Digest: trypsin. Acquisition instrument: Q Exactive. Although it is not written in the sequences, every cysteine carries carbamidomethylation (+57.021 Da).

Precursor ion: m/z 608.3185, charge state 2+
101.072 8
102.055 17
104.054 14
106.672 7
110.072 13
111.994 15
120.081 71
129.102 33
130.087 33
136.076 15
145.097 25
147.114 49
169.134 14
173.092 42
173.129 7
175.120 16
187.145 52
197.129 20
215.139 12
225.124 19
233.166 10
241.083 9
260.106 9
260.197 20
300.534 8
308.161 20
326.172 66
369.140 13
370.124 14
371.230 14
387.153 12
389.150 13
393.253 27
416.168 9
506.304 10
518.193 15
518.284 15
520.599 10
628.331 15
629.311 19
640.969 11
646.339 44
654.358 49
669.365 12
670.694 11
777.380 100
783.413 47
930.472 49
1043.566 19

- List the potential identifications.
  - (pyro)-QLTLMQEELK [secure, 99%]

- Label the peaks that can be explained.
  - 147.114: y(1)
- 260.197: y(2)
- 518.284: y(4)
- 646.339: y(5)
- 777.380: y(6)
- 225.124: b(2)
- 326.172: b(3)
- 129.102: y(1)-H2O
- 130.087: y(1)-NH3
- 371.230: y(3)-H2O
- 628.331: y(5)-H2O
- 629.311: y(5)-NH3
- 308.161: b(3)-H2O
- 197.129: a(2)
- 369.140: int. QEE-H2O
- 387.153: int. QEE
- 389.150: int. MQE
- 518.193: int. MQEE
- 101.072: Q immonium
- 102.055: E immonium
- 104.054: M immonium